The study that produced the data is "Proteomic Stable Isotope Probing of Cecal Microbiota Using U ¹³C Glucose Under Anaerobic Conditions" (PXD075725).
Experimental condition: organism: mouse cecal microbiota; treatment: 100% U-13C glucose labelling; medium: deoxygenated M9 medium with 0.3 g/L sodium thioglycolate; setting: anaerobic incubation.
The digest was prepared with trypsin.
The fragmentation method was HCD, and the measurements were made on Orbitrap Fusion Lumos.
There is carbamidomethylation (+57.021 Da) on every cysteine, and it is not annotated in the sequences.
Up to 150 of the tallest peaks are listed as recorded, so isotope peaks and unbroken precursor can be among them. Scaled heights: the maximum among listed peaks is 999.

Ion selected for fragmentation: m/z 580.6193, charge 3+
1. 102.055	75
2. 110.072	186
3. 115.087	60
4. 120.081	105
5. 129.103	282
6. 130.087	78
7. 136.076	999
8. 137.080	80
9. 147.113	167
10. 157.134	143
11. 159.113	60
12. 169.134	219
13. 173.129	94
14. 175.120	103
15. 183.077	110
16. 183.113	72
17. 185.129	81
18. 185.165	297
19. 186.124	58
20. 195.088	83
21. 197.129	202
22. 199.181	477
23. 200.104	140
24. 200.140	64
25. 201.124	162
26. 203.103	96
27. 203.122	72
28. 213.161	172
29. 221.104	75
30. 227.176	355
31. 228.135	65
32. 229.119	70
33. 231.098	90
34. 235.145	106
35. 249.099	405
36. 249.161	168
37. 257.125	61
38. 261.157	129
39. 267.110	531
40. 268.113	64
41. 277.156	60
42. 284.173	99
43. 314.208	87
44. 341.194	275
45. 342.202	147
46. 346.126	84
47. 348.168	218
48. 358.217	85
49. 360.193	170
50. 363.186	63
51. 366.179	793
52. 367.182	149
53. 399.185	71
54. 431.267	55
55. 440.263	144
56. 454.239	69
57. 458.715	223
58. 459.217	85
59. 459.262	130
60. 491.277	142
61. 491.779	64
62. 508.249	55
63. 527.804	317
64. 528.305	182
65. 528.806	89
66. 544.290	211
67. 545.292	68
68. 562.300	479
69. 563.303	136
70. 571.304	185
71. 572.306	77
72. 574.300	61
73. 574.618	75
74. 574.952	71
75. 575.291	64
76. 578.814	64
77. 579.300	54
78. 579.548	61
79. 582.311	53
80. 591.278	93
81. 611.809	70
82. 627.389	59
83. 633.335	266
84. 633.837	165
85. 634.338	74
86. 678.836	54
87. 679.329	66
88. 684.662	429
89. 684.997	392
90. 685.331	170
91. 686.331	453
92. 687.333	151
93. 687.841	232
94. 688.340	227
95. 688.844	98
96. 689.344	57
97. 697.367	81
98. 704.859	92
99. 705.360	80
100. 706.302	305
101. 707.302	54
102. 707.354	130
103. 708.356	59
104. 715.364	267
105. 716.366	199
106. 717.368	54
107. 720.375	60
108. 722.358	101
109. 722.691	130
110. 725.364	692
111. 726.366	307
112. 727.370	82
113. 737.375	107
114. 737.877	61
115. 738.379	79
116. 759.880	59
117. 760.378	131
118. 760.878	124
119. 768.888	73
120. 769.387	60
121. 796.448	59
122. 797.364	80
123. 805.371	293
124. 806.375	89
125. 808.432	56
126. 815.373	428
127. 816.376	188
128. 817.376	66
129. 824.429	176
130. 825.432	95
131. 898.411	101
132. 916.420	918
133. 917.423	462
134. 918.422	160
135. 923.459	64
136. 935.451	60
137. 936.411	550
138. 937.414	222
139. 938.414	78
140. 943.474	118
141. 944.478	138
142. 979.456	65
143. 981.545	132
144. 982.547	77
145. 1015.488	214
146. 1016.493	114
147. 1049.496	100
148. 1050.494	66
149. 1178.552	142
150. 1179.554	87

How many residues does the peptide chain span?
Peptide length = 15 residues.

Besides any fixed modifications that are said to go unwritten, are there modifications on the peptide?
No, none to report.

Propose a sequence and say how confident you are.
1) EHVPVYVTEDMVGHK 99%

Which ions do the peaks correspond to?
147.113 y_1
284.173 y_2
341.194 y_3
440.263 y_4
571.304 y_5
686.331 y_6
815.373 y_7
916.420 y_8
458.715 y_8^2
1015.488 y_9
508.249 y_9^2
1178.552 y_10
687.841 y_12^2
737.375 y_13^2
267.110 b_2
366.179 b_3
562.300 b_5
725.364 b_6
363.186 b_6^2
824.429 b_7
129.103 y_1-H2O
130.087 y_1-NH3
399.185 y_7-H2O^2
898.411 y_8-H2O
678.836 y_12-H2O^2
679.329 y_12-NH3^2
249.099 b_2-H2O
348.168 b_3-H2O
544.290 b_5-H2O
707.354 b_6-H2O
454.239 b_8-H2O^2
102.055 a_1
697.367 a_6
574.618 parent-H2O^3
169.134 internal VP-CO
173.129 internal VT-CO
183.113 internal VT-H2O
195.088 internal GH
197.129 internal VP
201.124 internal VT
203.103 internal TE-CO
231.098 internal TE
346.126 internal TED
360.193 internal PVY
459.262 internal VPVY
110.072 imm. H
136.076 imm. Y
137.080 imm. Y isotope
268.113 b_2 isotope
367.182 b_3 isotope
459.217 y_8^2 isotope
545.292 b_5-H2O isotope
563.303 b_5 isotope
572.306 y_5 isotope
574.952 parent-H2O^3 isotope
575.291 parent-H2O^3 2nd isotope
687.333 y_6 isotope
688.340 y_12^2 isotope
688.844 y_12^2 2nd isotope
689.344 y_12^2 3rd isotope
708.356 b_6-H2O isotope
726.366 b_6 isotope
727.370 b_6 2nd isotope
737.877 y_13^2 isotope
738.379 y_13^2 2nd isotope
816.376 y_7 isotope
817.376 y_7 2nd isotope
825.432 b_7 isotope
917.423 y_8 isotope
918.422 y_8 2nd isotope
1016.493 y_9 isotope
1179.554 y_10 isotope